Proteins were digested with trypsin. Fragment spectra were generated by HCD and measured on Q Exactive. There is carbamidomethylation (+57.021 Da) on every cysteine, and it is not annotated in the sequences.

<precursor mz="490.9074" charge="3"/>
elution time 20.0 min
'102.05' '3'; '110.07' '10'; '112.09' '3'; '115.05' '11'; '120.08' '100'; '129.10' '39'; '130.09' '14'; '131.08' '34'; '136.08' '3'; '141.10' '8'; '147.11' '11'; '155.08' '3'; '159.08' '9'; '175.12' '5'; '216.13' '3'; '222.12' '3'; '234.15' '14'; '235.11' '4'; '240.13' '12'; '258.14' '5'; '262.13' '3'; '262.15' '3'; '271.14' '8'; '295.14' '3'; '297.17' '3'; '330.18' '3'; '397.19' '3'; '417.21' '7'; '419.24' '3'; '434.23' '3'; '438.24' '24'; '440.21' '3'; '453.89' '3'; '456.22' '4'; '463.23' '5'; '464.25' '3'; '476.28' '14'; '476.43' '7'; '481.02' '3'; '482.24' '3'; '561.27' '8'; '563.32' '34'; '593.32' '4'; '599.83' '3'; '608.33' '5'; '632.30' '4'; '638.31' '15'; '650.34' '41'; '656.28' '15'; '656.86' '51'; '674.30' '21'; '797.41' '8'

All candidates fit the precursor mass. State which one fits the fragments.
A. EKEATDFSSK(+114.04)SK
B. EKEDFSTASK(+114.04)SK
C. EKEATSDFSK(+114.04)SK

It's A: EKEATDFSSK(+114.04)SK. Matched b and y ion counts: 8 for A, 5 for B and 5 for C.

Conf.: 99%
Ions assigned: y1 = 147.11; y2 = 234.15; y3 = 476.28; y4 = 563.32; y5 = 650.34; y6 = 797.41; b2 = 258.14; b6 = 674.30; y1-H2O = 129.10; y1-NH3 = 130.09; y2-H2O = 216.13; b2-H2O = 240.13; b4-H2O = 440.21; b5-H2O 2+ = 271.14; b6-H2O = 656.28; a1 = 102.05; internal FS = 235.11; internal SK(+114.04) = 330.18; internal SSK(+114.04) = 417.21; immonium F = 120.08